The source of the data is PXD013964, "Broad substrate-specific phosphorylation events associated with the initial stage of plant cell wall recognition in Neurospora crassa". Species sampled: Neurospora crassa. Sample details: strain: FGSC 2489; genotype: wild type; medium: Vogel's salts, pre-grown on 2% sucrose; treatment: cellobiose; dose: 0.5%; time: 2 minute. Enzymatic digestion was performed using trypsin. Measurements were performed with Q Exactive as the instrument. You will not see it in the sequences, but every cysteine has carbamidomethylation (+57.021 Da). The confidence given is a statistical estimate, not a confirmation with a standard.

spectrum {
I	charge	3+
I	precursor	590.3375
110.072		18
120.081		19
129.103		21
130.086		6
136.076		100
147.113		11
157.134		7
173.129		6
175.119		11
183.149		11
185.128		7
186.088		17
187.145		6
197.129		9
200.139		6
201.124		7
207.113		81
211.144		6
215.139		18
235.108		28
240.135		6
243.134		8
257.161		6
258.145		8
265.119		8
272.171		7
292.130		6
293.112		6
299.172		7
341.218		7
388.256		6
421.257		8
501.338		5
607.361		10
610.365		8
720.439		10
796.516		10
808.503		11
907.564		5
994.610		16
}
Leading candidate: AYEIANISVGHLLIQK
Probability: 90%
Formula: C81H133N21O23; Calculated mass: 1767.9883 Da; Error: +1.3 ppm; Explained intensity: 76%; Bonds covered: 7 of 15; Precursor neutral mass: 1767.991 Da
Fragment assignments:
147.11	y(1)
388.26	y(3)
501.34	y(4)
808.50	y(7)
907.56	y(8)
994.61	y(9)
235.11	b(2)
129.10	y(1)-H2O
130.09	y(1)-NH3
257.16	y(2)-H2O
258.15	y(2)-NH3
207.11	a(2)
157.13	internal IA-CO
173.13	internal IS-CO
185.13	internal IA
186.09	internal AN
201.12	internal IS
215.14	internal EI-CO
243.13	internal EI
265.12	internal YE-CO
293.11	internal YE
299.17	internal IAN
421.26	internal GHLL
110.07	H immonium
136.08	Y immonium